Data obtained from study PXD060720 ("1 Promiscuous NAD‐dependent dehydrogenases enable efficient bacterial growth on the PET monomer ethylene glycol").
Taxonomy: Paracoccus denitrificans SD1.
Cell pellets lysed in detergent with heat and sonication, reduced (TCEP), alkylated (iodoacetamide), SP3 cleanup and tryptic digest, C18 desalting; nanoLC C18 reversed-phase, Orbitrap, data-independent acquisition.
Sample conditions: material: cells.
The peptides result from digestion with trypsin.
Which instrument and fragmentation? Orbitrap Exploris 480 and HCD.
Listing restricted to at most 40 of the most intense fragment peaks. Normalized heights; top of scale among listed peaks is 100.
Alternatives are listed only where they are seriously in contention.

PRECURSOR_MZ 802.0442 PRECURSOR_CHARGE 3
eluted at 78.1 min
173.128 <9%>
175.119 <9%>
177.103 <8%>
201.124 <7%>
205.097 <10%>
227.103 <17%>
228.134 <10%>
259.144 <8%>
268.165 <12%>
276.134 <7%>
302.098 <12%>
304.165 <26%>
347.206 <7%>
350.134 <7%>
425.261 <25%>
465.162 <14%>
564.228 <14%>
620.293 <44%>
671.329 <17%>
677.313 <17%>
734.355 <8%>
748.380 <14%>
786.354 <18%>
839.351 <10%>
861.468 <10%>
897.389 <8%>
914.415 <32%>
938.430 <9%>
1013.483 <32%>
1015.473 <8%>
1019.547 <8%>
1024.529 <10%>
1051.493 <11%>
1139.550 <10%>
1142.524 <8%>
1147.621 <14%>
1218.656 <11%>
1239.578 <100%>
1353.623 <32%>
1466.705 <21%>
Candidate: VGFADGEYVLNPEVQDMDHLR - 99%
Modified residues: none; Molecular formula: C105H158N28O35S; Calculated monoisotopic mass: 2403.1165 Da; Source protein: Polyribonucleotide nucleotidyltransferase (pnp, A1B5P9); Species: Paracoccus denitrificans; Neutral mass: 2403.111 Da; Order not fixed by the main ion series: V1-F3, D5-Y8, M17-D18, H19-L20
Annotation:
  1239.578 y10
  620.293 y10^2+
  1353.623 y11
  914.415 y7
  1013.483 y8
  304.165 b3
  425.261 y3
  1466.705 y12
  786.354 y6
  227.103 int PE
  677.313 y11^2+
  671.329 y5
  465.162 int DGEY
  302.098 int DGE
  228.134 int LN
  839.351 b8
  205.097 int GF
  175.119 y1
  938.430 b9
  897.389 y7-NH3
  177.103 int GF-CO
  1015.473 y17^2+
  1142.524 y9
  276.134 int GFA
  350.134 int GEY